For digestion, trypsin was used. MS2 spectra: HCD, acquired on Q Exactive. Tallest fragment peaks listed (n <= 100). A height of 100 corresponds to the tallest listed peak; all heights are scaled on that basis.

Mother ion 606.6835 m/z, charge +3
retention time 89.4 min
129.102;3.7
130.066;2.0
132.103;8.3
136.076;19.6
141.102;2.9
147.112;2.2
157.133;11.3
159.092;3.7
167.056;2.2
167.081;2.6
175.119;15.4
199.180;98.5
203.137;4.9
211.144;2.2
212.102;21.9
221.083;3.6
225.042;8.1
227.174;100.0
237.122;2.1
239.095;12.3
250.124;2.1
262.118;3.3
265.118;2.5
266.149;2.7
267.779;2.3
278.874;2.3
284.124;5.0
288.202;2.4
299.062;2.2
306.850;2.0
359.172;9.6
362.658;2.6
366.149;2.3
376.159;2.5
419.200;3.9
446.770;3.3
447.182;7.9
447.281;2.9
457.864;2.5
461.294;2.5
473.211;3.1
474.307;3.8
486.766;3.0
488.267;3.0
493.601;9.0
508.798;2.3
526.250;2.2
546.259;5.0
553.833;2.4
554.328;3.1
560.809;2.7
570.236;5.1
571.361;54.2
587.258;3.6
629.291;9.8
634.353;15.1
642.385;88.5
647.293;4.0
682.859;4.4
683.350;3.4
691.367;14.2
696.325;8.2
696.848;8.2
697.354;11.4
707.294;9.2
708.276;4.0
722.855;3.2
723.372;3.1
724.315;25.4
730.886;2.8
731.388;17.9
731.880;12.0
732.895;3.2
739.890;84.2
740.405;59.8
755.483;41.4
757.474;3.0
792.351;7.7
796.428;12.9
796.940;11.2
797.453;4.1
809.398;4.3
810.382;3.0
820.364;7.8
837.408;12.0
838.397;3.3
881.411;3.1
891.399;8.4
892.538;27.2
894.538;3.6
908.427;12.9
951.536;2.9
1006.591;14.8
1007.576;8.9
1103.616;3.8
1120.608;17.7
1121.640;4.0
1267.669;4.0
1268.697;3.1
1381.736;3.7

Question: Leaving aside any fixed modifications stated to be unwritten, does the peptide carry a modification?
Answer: No modifications to list.

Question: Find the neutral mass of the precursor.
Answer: It is 1817.029 Da, since (m/z − 1.00728) × 3 gives that value.

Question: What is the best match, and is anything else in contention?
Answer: LLIPNFNNHIAPSVLR (99%)

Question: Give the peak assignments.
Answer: 175.119 is y1+ | 288.202 is y2+ | 474.307 is y4+ | 571.361 is y5+ | 642.385 is y6+ | 755.483 is y7+ | 892.538 is y8+ | 446.770 is y8++ | 1006.591 is y9+ | 1120.608 is y10+ | 560.809 is y10++ | 1267.669 is y11+ | 634.353 is y11++ | 1381.736 is y12+ | 691.367 is y12++ | 739.890 is y13++ | 493.601 is y13+++ | 796.428 is y14++ | 227.174 is b2+ | 554.328 is y5-NH3+ | 1103.616 is y10-NH3+ | 682.859 is y12-NH3++ | 730.886 is y13-H2O++ | 731.388 is y13-NH3++ | 199.180 is a2+ | 211.144 is int IP | 212.102 is int PN | 262.118 is int NF | 359.172 is int PNF | 366.149 is int NNH | 376.159 is int NFN | 473.211 is int PNFN | 587.258 is int PNFNN | 724.315 is int PNFNNH